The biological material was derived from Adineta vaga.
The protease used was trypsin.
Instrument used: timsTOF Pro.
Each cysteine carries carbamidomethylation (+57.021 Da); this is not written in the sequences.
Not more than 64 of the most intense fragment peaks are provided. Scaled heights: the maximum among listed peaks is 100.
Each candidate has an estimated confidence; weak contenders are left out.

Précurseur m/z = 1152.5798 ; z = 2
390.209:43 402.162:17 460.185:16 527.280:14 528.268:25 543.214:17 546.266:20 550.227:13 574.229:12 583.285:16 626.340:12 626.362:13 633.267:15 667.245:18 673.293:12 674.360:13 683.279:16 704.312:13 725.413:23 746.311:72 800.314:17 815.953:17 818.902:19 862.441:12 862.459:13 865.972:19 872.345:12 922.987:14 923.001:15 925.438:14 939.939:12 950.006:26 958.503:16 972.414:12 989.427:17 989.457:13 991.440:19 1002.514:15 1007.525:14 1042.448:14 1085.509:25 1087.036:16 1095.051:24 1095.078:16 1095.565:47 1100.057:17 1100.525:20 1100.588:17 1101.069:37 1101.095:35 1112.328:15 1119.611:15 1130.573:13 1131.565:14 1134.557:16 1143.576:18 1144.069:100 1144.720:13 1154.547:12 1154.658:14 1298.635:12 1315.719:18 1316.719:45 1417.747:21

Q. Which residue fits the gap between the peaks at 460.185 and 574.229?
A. The gap amounts to 114.044; the matching residue is asparagine (N) at residue mass 114.043.

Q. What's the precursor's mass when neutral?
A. Evaluating 2 × (m/z − 1.00728) gives 2303.145 Da.

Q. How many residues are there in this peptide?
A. It has 22 residues.

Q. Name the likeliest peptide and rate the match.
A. DWSANTAAATPVLGSHVVHQSR
Reliability: 0.99

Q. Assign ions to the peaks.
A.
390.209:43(y3) 402.162:17(n/a) 460.185:16(b4) 527.280:14(n/a) 528.268:25(n/a) 543.214:17(n/a) 546.266:20(n/a) 550.227:13(n/a) 574.229:12(b5) 583.285:16(n/a) 626.340:12(y5) 626.362:13(n/a) 633.267:15(n/a) 667.245:18(n/a) 673.293:12(n/a) 674.360:13(n/a) 683.279:16(n/a) 704.312:13(n/a) 725.413:23(y6) 746.311:72(b7) 800.314:17(b8-NH3) 815.953:17(n/a) 818.902:19(n/a) 862.441:12(n/a) 862.459:13(y7) 865.972:19(y17^2) 872.345:12(n/a) 922.987:14(y18^2) 923.001:15(n/a) 925.438:14(n/a) 939.939:12(n/a) 950.006:26(y19-NH3^2) 958.503:16(y19^2) 972.414:12(b10-NH3) 989.427:17(b10) 989.457:13(n/a) 991.440:19(n/a) 1002.514:15(n/a) 1007.525:14(n/a) 1042.448:14(n/a) 1085.509:25(n/a) 1087.036:16(n/a) 1095.051:24(y21^2) 1095.078:16(n/a) 1095.565:47(n/a) 1100.057:17(n/a) 1100.525:20(n/a) 1100.588:17(n/a) 1101.069:37(n/a) 1101.095:35(n/a) 1112.328:15(n/a) 1119.611:15(y10) 1130.573:13(n/a) 1131.565:14(n/a) 1134.557:16(n/a) 1143.576:18(precursor-H2O^2) 1144.069:100(precursor-NH3^2) 1144.720:13(n/a) 1154.547:12(n/a) 1154.658:14(n/a) 1298.635:12(b13) 1315.719:18(y12) 1316.719:45(n/a) 1417.747:21(n/a)